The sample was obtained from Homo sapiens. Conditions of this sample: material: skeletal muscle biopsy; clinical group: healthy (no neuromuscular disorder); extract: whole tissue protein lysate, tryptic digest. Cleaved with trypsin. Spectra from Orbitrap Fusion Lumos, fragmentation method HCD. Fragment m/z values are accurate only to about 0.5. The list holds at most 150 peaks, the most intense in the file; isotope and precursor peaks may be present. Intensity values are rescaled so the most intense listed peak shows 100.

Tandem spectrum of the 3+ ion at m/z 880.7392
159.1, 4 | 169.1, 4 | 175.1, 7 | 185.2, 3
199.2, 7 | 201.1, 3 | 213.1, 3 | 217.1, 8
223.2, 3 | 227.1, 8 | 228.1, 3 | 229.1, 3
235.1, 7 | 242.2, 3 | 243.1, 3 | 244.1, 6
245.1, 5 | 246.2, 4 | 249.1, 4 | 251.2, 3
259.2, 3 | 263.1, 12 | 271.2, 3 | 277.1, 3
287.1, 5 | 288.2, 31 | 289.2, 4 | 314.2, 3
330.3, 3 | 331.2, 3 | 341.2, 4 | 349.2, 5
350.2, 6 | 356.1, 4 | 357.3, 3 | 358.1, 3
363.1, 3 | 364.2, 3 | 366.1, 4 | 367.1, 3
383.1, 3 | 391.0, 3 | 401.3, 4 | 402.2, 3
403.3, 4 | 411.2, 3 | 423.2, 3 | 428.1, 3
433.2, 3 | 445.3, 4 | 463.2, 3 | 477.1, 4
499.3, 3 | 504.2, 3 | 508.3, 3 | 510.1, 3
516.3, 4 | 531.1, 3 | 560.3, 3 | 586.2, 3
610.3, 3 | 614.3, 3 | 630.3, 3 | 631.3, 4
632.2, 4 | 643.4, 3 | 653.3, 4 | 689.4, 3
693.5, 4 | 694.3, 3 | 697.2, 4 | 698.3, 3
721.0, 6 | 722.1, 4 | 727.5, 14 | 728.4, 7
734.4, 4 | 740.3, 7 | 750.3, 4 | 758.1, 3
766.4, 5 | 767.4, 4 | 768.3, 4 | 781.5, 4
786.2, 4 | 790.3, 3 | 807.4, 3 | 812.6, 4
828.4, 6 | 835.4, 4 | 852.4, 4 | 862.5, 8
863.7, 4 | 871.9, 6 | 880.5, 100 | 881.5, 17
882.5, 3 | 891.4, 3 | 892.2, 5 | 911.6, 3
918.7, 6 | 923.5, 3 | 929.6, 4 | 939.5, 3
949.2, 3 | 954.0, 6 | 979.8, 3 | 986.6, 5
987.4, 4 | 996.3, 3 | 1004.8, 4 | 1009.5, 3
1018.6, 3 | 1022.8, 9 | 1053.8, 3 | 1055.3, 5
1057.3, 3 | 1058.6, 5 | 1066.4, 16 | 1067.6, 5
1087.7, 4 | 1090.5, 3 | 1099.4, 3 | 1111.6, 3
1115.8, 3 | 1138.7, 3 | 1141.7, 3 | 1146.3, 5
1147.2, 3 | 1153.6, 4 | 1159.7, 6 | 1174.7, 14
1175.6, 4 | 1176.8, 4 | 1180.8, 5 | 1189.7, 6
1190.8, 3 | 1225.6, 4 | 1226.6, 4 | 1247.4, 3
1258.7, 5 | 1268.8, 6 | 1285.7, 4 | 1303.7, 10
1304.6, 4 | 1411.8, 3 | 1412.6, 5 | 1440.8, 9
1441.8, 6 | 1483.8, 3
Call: FDSC(cam)SFDLEVHESTGTTPNIDIR (prob. 99%)
PTMs: carbamidomethylation on C4
Calculated mass: 2639.1810 Da
Mass error: +5.6 ppm
Backbone bonds with an ion: 16 of 22
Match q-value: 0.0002
Protein match: Myosin-binding protein C, slow-type (MYBPC1, Q00872)
Position in protein: 150-172
Organism: Homo sapiens
Observed mass: 2639.196 Da
Matched peaks: 175.1 y1+, 235.1 a2+, 263.1 b2+, 271.2 y2-NH3+, 288.2 y2+, 350.2 b3+, 403.3 y3+, 499.3 y4-NH3+, 510.1 b4+, 516.3 y4+, 721.0 y13++, 727.5 y6+, 728.4 y6+ iso1, 911.6 y8-H2O+, 929.6 y8+, 949.2 y17++, 986.6 y9+, 987.4 y9+ iso1, 1022.8 y18++, 1066.4 y19++, 1087.7 y10+, 1146.3 y20++, 1174.7 y11+, 1175.6 y11+ iso1, 1189.7 y21++, 1303.7 y12+, 1304.6 y12+ iso1, 1440.8 y13+, 1441.8 y13+ iso1